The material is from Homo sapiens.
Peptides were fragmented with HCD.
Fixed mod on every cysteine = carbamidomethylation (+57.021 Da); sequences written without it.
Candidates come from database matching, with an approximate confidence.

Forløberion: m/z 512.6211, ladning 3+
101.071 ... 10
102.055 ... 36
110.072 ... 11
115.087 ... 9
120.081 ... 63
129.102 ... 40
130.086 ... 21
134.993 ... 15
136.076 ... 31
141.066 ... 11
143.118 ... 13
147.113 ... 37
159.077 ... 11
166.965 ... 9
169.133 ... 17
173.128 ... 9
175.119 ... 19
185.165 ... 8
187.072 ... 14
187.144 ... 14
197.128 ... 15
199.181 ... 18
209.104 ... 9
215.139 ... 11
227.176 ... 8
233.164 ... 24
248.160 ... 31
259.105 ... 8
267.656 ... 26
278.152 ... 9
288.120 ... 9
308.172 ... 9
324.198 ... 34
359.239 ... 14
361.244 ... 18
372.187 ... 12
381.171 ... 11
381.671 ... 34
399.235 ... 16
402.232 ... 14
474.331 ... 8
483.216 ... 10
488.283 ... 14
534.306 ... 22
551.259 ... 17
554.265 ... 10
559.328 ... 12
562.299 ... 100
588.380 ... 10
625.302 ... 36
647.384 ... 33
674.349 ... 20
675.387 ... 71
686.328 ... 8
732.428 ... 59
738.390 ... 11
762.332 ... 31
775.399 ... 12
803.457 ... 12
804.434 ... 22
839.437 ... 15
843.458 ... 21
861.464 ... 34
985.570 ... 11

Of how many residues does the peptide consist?
Its length is 13 residues.

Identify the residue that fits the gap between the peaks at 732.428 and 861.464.
Here the gap is 129.036, a match for glutamate (E) with its residue mass of 129.043.

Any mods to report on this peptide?
No.

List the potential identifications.
1. LREYLEGSNLITK, 99%

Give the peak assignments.
102.055 = immonium E, 129.102 = y1-H2O, 130.086 = y1-NH3, 136.076 = immonium Y, 147.113 = y1, 248.160 = y2, 259.105 = int(GSN), 361.244 = y3, 372.187 = int(GSNL), 399.235 = b3, 474.331 = y4, 534.306 = a4, 562.299 = b4, 588.380 = y5, 647.384 = a5, 675.387 = b5, 732.428 = y7, 804.434 = b6, 843.458 = y8-H2O, 861.464 = y8